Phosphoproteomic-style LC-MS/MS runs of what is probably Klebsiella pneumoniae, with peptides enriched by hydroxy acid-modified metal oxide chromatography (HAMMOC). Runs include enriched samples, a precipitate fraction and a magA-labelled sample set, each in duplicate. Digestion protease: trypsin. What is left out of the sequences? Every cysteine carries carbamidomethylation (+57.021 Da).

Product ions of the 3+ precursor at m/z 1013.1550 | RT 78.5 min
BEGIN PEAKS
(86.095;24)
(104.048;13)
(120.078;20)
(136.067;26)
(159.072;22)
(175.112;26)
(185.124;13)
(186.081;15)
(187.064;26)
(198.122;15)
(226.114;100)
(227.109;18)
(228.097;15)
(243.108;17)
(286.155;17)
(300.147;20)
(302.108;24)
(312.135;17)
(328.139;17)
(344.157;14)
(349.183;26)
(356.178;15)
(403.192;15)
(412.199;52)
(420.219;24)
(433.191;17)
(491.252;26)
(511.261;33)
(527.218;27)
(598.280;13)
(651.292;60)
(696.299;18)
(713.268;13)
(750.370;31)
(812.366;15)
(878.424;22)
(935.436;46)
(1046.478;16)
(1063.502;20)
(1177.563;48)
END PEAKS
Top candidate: DADPQWVIEGLMTGSFLNQGQVCAASSR [99%]
Modified residues: only the fixed ones
Formula: C129H201N37O44S2
Calculated monoisotopic mass: 3036.4070 Da
Error: +11.9 ppm
Matched intensity: 57%
Bonds covered: 14 of 27
Observed mass: 3036.443 Da
Residues the ladder does not order: D1-D3, P4-Q5, I8-L17
Ions assigned: 86.095 (imm. L/I), 159.072 (a2), 175.112 (y1), 243.108 (int(NQ)), 286.155 (int(WV)), 302.108 (b3), 349.183 (y3), 403.192 (y4-NH3), 412.199 (int(PQW)), 420.219 (y4), 491.252 (y5), 527.218 (b5), 651.292 (y6), 713.268 (b6), 750.370 (y7), 812.366 (b7), 878.424 (y8), 935.436 (y9), 1046.478 (y10-NH3), 1063.502 (y10), 1177.563 (y11)